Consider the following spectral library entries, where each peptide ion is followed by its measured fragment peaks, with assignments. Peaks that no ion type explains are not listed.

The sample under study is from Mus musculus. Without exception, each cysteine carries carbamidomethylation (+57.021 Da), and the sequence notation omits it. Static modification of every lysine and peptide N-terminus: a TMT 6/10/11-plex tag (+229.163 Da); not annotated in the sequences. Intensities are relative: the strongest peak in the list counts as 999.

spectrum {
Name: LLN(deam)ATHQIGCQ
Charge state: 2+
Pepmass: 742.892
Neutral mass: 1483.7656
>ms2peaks
mz = 110.072 | height = 999 | id = immonium H
mz = 133.044 | height = 97 | id = immonium C(cam)
mz = 147.077 | height = 163 | id = y1
mz = 211.120 | height = 24 | id = int. TH-28
mz = 214.156 | height = 53 | id = int. QI-28
mz = 218.060 | height = 40 | id = int. GC
mz = 230.171 | height = 295 | id = intact tag
mz = 239.114 | height = 36 | id = int. TH
mz = 242.150 | height = 23 | id = int. QI
mz = 266.125 | height = 146 | id = int. HQ
mz = 289.097 | height = 55 | id = y2-18
mz = 290.081 | height = 37 | id = y2-17
mz = 299.172 | height = 33 | id = int. QIG
mz = 307.108 | height = 89 | id = y2
mz = 315.260 | height = 92 | id = a1
mz = 331.144 | height = 38 | id = int. IGC
mz = 343.255 | height = 195 | id = b1
mz = 364.129 | height = 36 | id = y3
mz = 367.175 | height = 24 | id = int. THQ
mz = 401.205 | height = 56 | id = int. LN(deam)AT
mz = 428.344 | height = 23 | id = a2
mz = 431.754 | height = 85 | id = b6-18^2
mz = 440.759 | height = 164 | id = b6^2
mz = 456.339 | height = 115 | id = b2
mz = 504.789 | height = 239 | id = b7^2
mz = 571.367 | height = 754 | id = b3
mz = 614.409 | height = 35 | id = a4
mz = 642.404 | height = 522 | id = b4
mz = 725.441 | height = 389 | id = b5-18
mz = 852.516 | height = 116 | id = a6
mz = 862.501 | height = 40 | id = b6-18
mz = 880.511 | height = 158 | id = b6
mz = 1008.570 | height = 35 | id = b7
}
Estimated confidence: 99%

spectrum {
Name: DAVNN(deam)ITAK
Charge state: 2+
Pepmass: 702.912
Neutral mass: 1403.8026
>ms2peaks
mz = 230.171 | height = 999 | id = intact tag
mz = 345.198 | height = 501 | id = b1
mz = 376.277 | height = 417 | id = y1
mz = 388.240 | height = 211 | id = a2
mz = 416.235 | height = 413 | id = b2
mz = 447.314 | height = 206 | id = y2
mz = 487.309 | height = 116 | id = a3
mz = 515.304 | height = 217 | id = b3
mz = 548.362 | height = 259 | id = y3
mz = 629.347 | height = 116 | id = b4
mz = 661.447 | height = 218 | id = y4
mz = 744.375 | height = 720 | id = b5
mz = 776.475 | height = 63 | id = y5
mz = 857.460 | height = 128 | id = b6
mz = 890.518 | height = 94 | id = y6
mz = 958.508 | height = 79 | id = b7
mz = 1060.624 | height = 55 | id = y8
}
Estimated confidence: 99%